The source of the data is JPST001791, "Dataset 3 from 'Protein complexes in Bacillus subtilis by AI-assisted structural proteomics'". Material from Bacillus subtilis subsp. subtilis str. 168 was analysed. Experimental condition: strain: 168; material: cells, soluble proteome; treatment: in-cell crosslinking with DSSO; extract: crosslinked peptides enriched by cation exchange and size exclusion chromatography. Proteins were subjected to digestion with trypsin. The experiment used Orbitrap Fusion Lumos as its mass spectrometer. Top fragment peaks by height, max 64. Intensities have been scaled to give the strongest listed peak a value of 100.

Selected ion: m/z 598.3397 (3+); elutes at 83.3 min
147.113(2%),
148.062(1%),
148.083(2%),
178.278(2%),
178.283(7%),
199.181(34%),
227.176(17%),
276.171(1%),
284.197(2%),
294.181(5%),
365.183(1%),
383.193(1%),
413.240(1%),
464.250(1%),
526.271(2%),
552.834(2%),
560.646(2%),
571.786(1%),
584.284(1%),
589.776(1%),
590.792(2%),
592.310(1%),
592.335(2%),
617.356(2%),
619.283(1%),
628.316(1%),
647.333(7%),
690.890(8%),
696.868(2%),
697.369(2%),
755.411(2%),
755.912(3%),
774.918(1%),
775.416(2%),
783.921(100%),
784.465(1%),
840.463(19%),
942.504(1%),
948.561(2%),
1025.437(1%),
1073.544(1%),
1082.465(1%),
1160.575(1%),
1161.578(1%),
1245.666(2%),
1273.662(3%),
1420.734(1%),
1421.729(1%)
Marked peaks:
mz,ion
147.11,y1
199.18,a2
227.18,b2
276.17,y2-H2O
284.20,b3
294.18,y2
413.24,b4
552.83,y9(2+)
560.65,y14(3+)
592.34,parent-H2O(3+)
617.36,y10(2+)
690.89,y11(2+)
755.41,y12(2+)
755.91,y12(2+) 13C
774.92,y13-H2O(2+)
775.42,y13-H2O(2+) 13C
783.92,y13(2+)
840.46,y14(2+)
942.50,b8
948.56,y8
Hits:
- LLGEFERPLLMSIFK (almost certain)
Mods: none; Molecular formula: C85H137N19O21S; Theoretical neutral mass: 1791.9957 Da; Share of listed intensity explained: 80%; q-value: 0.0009; From protein: 2,3-diketo-5-methylthiopentyl-1-phosphate enolase (mtnW, O31666); Residues: 127-141; Taxon: Bacillus subtilis; Order taken from the database: L9-I13